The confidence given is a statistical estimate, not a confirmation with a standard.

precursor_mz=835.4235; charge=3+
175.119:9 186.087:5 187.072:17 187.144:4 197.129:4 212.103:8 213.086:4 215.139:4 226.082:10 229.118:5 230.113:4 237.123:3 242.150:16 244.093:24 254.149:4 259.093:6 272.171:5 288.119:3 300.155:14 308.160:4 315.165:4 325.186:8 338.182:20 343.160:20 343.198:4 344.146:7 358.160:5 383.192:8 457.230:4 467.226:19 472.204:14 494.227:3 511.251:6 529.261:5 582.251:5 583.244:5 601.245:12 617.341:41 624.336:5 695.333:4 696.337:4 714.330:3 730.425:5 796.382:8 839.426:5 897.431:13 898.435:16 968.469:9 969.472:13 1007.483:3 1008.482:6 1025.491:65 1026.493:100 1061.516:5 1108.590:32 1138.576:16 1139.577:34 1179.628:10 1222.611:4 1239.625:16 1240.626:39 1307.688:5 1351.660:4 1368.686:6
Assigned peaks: y1 at 175.119, b2-H2O at 226.082, b2 at 244.093, y2 at 272.171, a3 at 315.165, b3 at 343.160, internal VEE at 358.160, b4 at 472.204, b5 at 601.245, y5 at 617.341, b6 at 714.330, y6 at 730.425, y16++ at 839.426, y10 at 1108.590, y11 at 1179.628, y12 at 1307.688
Best hit: [Formyl]-SQVEEIIGQGQQAPSGHIPFTPR, probability 90%
Mods: formylation on the N-terminus | Elemental formula: C109H170N32O36 | Mass error: +1.2 ppm | Explained intensity: 26% | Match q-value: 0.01 | Protein: ATP-dependent Clp protease ATP-binding subunit ClpC1 (clpC1, A0R574) | Protein positions: 61-83 | Organism: Mycolicibacterium smegmatis | Precursor neutral mass: 2503.249 Da | Residues whose order the peaks leave open: S1-Q2, G8-Q11, P14-H17, P19-T21

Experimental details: The sample derives from Mycolicibacterium smegmatis MC2 155. Sample details: strain: MC2155; treatment: anti-FLAG co-immunoprecipitation. The peptides come from proteins digested with trypsin. The experiment used Q Exactive as its mass spectrometer.